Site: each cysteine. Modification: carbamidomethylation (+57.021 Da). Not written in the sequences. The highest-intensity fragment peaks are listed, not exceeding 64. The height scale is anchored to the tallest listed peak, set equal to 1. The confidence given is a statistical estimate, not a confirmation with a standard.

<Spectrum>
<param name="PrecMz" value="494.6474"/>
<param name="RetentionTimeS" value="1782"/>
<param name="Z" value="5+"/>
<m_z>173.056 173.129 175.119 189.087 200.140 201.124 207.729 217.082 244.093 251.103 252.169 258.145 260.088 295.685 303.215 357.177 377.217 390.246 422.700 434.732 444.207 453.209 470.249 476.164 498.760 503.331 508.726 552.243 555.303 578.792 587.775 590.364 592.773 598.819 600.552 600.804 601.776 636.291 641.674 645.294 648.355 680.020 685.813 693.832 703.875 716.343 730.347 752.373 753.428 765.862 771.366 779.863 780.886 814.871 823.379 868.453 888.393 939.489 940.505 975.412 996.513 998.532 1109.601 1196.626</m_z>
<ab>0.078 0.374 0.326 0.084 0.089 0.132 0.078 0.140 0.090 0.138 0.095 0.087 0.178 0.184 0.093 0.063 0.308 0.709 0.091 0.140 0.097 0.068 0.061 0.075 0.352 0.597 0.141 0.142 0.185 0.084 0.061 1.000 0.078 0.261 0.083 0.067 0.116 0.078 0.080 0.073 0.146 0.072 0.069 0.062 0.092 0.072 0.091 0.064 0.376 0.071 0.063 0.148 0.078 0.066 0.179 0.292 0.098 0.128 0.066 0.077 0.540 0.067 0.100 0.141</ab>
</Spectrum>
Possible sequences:
1. ASGDTDAKYHQVSLGADYSLSKR - 0.99
PTMs: none | Monoisotopic mass: 2468.1932 Da | Error: +3.0 ppm
Labelled peaks:
- 173.056: int GD
- 173.129: int SL-CO
- 175.119: y1
- 189.087: int DT-CO
- 200.140: int AK
- 201.124: int SL
- 217.082: int DT
- 244.093: int GAD
- 251.103: int YS
- 252.169: y4^2
- 258.145: int SLG
- 260.088: int SGD
- 295.685: y5^2
- 303.215: y2
- 357.177: int LGAD
- 377.217: y6^2
- 390.246: y3
- 434.732: y7^2
- 470.249: y8^2
- 498.760: y9^2
- 503.331: y4
- 555.303: y10^2
- 590.364: y5
- 598.819: y11^2
- 641.674: y17^3
- 648.355: y12^2
- 680.020: y18^3
- 703.875: y13-NH3^2
- 753.428: y6
- 765.862: b15^2
- 868.453: y7
- 939.489: y8
- 996.513: y9
- 1109.601: y10
- 1196.626: y11

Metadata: Species sampled: Burkholderia sp. H5.7(2011). Recorded for this sample: strain: SRS-46; genome: SAMN08567954; material: cells; treatment: untreated (no uranium); dose: 0 µM uranium; time: 1 day; medium: 4 M medium with 0.04% yeast extract. Proteolysis was carried out with trypsin. Instrument used: Q Exactive.